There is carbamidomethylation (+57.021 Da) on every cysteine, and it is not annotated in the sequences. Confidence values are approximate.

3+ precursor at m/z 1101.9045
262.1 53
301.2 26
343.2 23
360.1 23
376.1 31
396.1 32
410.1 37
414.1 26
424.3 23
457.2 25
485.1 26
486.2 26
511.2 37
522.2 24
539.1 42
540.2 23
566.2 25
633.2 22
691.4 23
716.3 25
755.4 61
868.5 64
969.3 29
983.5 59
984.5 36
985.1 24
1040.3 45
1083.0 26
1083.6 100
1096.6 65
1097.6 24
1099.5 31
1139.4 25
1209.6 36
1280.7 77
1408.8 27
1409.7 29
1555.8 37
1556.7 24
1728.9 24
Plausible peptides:
1) NM[+15.9949]NYCQAAAVPVAGLTAFQALLDLGQIRPGK (prob. 0.99)
PTMs: oxidation on M2
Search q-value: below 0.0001
Species: Trichodesmium erythraeum
Neutral mass: 3302.692 Da
Order not fixed by the main ion series: N1-M2, C5-Q6, P11-V12, A13-A17, G25-I27, P29-K31
Annotation:
y3	301.2
y4	457.2
y7	755.4
y8	868.5
y9	983.5
y10	1096.6
y11	1209.6
y12	1280.7
y13	1408.8
y14	1555.8
y19++	985.1
y21++	1083.6
b2	262.1
b3	376.1
b4	539.1
b6++	414.1
b8	969.3
b8++	485.1
b9	1040.3
b10	1139.4
b4-NH3	522.2
a4	511.2
y9 isotope	984.5
y10 isotope	1097.6
y13 isotope	1409.7
y14 isotope	1556.7

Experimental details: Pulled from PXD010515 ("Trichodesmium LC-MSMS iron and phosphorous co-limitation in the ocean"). The sample material stems from Trichodesmium erythraeum IMS101. Experimental condition: strain: IMS101. Enzyme used for proteolysis: trypsin. Which instrument? Orbitrap Fusion. Expect fragment mass errors of up to 0.5 m/z.